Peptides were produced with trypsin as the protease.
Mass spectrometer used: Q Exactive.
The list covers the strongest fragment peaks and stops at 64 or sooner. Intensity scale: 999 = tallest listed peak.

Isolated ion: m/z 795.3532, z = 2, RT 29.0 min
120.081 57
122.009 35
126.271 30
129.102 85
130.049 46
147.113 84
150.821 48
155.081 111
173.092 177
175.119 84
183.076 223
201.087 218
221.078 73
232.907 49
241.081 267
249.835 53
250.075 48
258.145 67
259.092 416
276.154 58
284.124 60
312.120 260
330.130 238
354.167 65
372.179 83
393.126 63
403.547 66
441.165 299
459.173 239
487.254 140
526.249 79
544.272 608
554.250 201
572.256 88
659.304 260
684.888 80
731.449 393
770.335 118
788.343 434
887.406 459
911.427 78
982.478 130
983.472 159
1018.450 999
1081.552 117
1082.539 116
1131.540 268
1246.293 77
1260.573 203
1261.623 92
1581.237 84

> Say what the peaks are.
y1 at 147.113 | y2 at 276.154 | y4 at 487.254 | y5 at 544.272 | y6 at 659.304 | y7 at 788.343 | y8 at 887.406 | y9 at 1018.450 | y10 at 1131.540 | y11 at 1260.573 | b2 at 201.087 | b3 at 330.130 | b4 at 459.173 | b5 at 572.256 | y1-H2O at 129.102 | y2-H2O at 258.145 | y7-H2O at 770.335 | b2-H2O at 183.076 | b3-H2O at 312.120 | b4-H2O at 441.165 | b5-H2O at 554.250 | a2 at 173.092 | internal GP at 155.081 | internal EE-H2O at 241.081 | internal EE at 259.092 | internal EEI-H2O at 354.167 | internal EEI at 372.179

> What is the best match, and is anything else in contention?
EAEEIMVEDGPNEK, 99%